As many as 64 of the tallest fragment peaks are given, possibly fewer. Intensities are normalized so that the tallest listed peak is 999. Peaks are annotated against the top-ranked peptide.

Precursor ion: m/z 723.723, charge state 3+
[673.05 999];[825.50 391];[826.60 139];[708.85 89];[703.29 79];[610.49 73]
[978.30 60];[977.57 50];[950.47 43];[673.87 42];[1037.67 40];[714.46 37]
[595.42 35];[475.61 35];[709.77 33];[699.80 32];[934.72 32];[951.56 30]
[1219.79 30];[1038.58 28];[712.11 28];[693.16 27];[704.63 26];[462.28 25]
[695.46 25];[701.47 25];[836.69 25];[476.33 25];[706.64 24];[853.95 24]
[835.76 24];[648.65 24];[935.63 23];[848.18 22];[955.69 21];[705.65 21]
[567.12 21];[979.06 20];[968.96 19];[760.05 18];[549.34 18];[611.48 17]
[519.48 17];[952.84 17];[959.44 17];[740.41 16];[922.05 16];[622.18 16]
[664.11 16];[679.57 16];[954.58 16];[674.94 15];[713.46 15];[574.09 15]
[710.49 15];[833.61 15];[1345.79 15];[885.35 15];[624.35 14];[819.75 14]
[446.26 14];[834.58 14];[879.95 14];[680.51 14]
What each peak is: b5 (595.42), b11^2 (610.49), y11^2 (673.05), b7 (825.50), b7 13C (826.60), y8 (1037.67), y8 13C (1038.58), b11 (1219.79)
Rank 1: RLPVEMVPPISPYTDLWR
P(correct): 0.90
Modified residues: none
Monoisotopic mass: 2168.1452 Da
Cleavages seen: 4 of 17
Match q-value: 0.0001
Protein: Uncharacterized protein (Tb07.27E10.570, Q57ZG1)
Position in protein: 1540-1557
Protein's organism: Trypanosoma brucei
Neutral mass: 2168.147 Da
Order taken from the database: R1-E5, M6-V7, P8-I10, P12-R18

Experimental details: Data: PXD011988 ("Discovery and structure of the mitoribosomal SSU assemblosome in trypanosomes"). The sample was prepared from Trypanosoma brucei brucei TREU927. Recorded for this sample: strain: TREU927; material: affinity-purified mitoribosomal small subunit assembly intermediate. Peptides were generated by digestion with trypsin. The mass spectrometer was LTQ Orbitrap Elite. Fragment m/z values are accurate only to about 0.5.